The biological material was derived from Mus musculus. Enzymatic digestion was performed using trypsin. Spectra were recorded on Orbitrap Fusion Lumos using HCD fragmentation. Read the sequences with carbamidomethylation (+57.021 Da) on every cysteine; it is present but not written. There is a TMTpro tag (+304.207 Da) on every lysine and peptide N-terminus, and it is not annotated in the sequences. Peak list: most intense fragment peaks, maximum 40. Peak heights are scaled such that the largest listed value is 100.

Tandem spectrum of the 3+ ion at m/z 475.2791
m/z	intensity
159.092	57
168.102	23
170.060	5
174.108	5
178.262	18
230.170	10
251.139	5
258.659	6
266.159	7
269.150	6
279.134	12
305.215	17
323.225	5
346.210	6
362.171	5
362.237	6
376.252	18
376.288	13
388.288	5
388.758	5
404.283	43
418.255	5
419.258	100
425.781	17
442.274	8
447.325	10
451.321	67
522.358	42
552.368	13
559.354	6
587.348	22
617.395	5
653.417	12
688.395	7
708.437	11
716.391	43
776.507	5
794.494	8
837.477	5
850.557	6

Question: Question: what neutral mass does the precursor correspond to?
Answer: The value is 1422.815 Da, the product of (m/z − 1.00728) and 3.

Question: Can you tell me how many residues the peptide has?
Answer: 7 residues long.

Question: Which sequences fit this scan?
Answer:
1. NPAEWAK (99%)

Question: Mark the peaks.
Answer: 159.092 = immonium W; 305.215 = whole tag; 346.210 = y3-NH3++; 419.258 = b1; 451.321 = y1; 522.358 = y2; 559.354 = a3; 587.348 = b3; 688.395 = a4; 708.437 = y3; 716.391 = b4; 837.477 = y4

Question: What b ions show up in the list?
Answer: b1, b3 and b4.

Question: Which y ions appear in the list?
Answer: y1, y2, y3 and y4.

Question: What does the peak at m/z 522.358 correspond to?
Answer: For m/z 522.358, the assignment is y2: the last 2 residues (AK), charge 1+.

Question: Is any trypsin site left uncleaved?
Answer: There are none.